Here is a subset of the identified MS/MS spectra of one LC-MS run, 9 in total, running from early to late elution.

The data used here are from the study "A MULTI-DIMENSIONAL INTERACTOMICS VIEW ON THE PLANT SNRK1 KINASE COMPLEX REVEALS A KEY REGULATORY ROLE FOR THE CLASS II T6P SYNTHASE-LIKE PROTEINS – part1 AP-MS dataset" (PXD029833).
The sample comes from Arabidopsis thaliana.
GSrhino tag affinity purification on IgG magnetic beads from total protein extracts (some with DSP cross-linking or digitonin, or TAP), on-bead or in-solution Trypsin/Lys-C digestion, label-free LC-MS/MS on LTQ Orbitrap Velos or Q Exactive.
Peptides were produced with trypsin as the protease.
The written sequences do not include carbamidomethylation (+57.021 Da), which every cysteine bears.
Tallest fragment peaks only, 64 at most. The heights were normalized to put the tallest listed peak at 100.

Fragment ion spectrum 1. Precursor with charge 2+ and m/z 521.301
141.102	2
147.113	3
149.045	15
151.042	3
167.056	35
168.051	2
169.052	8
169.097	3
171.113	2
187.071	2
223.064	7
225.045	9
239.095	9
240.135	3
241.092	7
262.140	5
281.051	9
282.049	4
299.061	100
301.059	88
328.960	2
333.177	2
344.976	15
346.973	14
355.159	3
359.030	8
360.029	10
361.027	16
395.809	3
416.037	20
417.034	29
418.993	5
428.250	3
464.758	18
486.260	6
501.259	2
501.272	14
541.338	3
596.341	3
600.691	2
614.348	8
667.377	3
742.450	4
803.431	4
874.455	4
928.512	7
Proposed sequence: IGEKLPAADK (prob. 0.90)
Chemical formula: C46H80N12O15
Intensity explained: 14%
Backbone bonds with an ion: 8 of 9
Order not shown by the fragments: P6-A7
Marked peaks:
147.113  y1 +K
262.140  y2 +D
333.177  y3 +A
501.272  y5 +PA
614.348  y6 +L
742.450  y7 +K
928.512  y9 +GE
464.758  y9^2
171.113  b2 +IG
428.250  b4 +EK
541.338  b5 +L
596.341  y6-H2O

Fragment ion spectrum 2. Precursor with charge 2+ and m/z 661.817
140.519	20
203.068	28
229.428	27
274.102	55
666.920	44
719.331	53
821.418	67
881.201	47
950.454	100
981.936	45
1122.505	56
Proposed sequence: SDAVEAMESQKK (prob. 0.90)
Chemical formula: C53H91N15O22S
Intensity explained: 46%
Backbone bonds with an ion: 4 of 11
Order not shown by the fragments: S1-D2, A6-K12
Marked peaks:
821.418  y7
950.454  y8 +E
203.068  b2 +SD
274.102  b3 +A

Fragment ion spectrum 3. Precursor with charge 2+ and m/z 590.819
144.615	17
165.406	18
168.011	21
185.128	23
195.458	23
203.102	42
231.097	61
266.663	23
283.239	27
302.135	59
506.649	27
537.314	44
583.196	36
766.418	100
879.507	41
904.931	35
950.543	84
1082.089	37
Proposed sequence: TEALTQSFRK (prob. 0.90)
Chemical formula: C51H85N15O17
Intensity explained: 63%
Backbone bonds with an ion: 4 of 9
Order not shown by the fragments: T1-E2, T5-Q6, S7-K10
Marked peaks:
537.314  y4
766.418  y6 +TQ
879.507  y7 +L
950.543  y8 +A
231.097  b2 +TE
302.135  b3 +A
203.102  a2
185.128  int AL

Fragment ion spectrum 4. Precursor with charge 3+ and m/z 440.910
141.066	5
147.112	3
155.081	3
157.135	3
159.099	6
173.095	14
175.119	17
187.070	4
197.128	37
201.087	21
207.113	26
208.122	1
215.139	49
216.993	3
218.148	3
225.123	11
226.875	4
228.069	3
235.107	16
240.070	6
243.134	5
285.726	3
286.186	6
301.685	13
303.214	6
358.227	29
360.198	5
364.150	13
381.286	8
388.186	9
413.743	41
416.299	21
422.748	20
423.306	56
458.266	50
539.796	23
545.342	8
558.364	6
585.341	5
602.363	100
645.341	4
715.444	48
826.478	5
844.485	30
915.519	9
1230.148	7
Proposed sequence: ELYAEIGELKR (prob. 0.99)
Chemical formula: C59H97N15O19
Intensity explained: 76%
Backbone bonds with an ion: 9 of 10
Order not shown by the fragments: E1-L2
Marked peaks:
175.119  y1 +R
303.214  y2 +K
416.299  y3 +L
545.342  y4 +E
602.363  y5 +G
301.685  y5^2
715.444  y6 +I
358.227  y6^2
844.485  y7 +E
422.748  y7^2
915.519  y8 +A
458.266  y8^2
539.796  y9^2 +Y
243.134  b2 +EL
286.186  y2-NH3
585.341  y5-NH3
826.478  y7-H2O
413.743  y7-H2O^2
225.123  b2-H2O
388.186  b3-H2O
215.139  a2
187.070  int GE
201.087  int AE
207.113  int YA-CO
235.107  int YA
364.150  int YAE

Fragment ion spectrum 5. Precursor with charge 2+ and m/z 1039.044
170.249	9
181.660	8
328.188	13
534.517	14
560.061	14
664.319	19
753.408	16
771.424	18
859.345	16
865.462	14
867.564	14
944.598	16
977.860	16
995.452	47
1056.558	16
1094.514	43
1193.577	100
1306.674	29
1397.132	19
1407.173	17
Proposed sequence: LDVATTGLIVVTNDGDFAQK (prob. 0.90)
Chemical formula: C91H149N23O32
Intensity explained: 58%
Backbone bonds with an ion: 5 of 19
Order not shown by the fragments: L1-V3, A4-L8, T12-K20
Marked peaks:
995.452  y9
1094.514  y10 +V
1193.577  y11 +V
1306.674  y12 +I
328.188  b3 +LDV
771.424  b8
753.408  b8-H2O

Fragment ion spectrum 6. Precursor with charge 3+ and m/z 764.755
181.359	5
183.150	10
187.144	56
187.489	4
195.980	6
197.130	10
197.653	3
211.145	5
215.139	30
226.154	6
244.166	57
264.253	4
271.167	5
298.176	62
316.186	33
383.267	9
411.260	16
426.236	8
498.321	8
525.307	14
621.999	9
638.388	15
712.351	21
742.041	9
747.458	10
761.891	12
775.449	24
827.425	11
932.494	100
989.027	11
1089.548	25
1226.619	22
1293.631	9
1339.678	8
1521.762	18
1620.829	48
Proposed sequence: TLTIPITNVIHPEYEEVVPK (prob. 0.90)
Chemical formula: C106H170N24O32
Intensity explained: 71%
Backbone bonds with an ion: 8 of 19
Order not shown by the fragments: T1-L2, P5-I6, T7-V9, P12-V18, P19-K20
Marked peaks:
244.166  y2 +PK
1089.548  y9
1226.619  y10 +H
1339.678  y11 +I
827.425  y14^2 +TNV
932.494  y16^2 +PI
989.027  y17^2 +I
215.139  b2 +TL
316.186  b3 +T
226.154  y2-H2O
197.130  b2-H2O
298.176  b3-H2O
411.260  b4-H2O
187.144  a2
183.150  int IP-CO
211.145  int IP
426.236  int PITN
525.307  int PITNV
638.388  int PITNVI

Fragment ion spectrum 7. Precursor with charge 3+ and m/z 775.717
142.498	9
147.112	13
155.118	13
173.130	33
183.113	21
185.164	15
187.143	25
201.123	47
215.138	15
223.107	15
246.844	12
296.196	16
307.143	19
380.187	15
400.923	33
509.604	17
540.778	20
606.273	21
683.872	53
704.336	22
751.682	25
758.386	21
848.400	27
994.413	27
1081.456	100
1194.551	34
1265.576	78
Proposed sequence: VTLTNTMSLVALSSCGHVFCK (prob. 0.90)
Chemical formula: C99H165N27O31S3
Intensity explained: 61%
Backbone bonds with an ion: 8 of 20
Order not shown by the fragments: V1-T2, L3-T6, M7-V10, S14-F19
Marked peaks:
147.112  y1 +K
307.143  y2 +C
994.413  y8
1081.456  y9 +S
1194.551  y10 +L
1265.576  y11 +A
848.400  y15^2
201.123  b2 +VT
183.113  b2-H2O
296.196  b3-H2O
173.130  a2
187.143  int TL-CO
215.138  int TL

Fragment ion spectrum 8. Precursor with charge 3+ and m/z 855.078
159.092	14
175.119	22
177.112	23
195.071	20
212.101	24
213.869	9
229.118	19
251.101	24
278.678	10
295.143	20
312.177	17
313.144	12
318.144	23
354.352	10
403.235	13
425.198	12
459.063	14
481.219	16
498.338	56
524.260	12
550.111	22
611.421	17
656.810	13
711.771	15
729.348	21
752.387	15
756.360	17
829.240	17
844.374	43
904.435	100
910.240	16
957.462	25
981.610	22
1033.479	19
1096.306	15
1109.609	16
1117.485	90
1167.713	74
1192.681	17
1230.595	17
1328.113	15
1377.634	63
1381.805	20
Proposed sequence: NPTWASVPYGIFLCIDCSAVHR (prob. 0.90)
Chemical formula: C115H171N31O32S2
Intensity explained: 48%
Backbone bonds with an ion: 9 of 21
Order not shown by the fragments: N1-P2, T3-V7, P8-I11, F12-L13, C17-V20
Marked peaks:
175.119  y1 +R
312.177  y2 +H
729.348  y6
844.374  y7 +D
957.462  y8 +I
1117.485  y9 +C
1377.634  y11 +FL
904.435  y15^2
212.101  b2 +NP
756.360  b7
295.143  b3-H2O
481.219  b4-H2O
229.118  int ID
318.144  int PYG
159.092  Imm-W

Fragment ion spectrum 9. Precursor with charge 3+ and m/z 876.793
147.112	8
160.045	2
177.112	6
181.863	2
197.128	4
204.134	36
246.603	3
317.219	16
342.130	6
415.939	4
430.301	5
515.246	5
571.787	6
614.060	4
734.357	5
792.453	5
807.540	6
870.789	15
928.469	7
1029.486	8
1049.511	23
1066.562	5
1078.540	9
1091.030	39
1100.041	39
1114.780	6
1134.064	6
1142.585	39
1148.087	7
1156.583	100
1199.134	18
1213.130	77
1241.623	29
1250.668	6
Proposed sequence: RLGCGQVEELIEEARDELTLIGK (prob. 0.90)
Chemical formula: C111H190N32O39S
Intensity explained: 82%
Backbone bonds with an ion: 8 of 22
Order not shown by the fragments: R1-E9, I11-D16, E17-L18
Marked peaks:
147.112  y1 +K
204.134  y2 +G
317.219  y3 +I
430.301  y4 +L
1029.486  b9
515.246  b9^2
571.787  b10^2 +L
928.469  b16^2
1049.511  b18^2 +EL
1100.041  b19^2 +T
1156.583  b20^2 +L
1213.130  b21^2 +I
1241.623  b22^2 +G
1142.585  y20-H2O^2
1091.030  b19-H2O^2
1148.087  b20-NH3^2
870.789  prec-H2O^3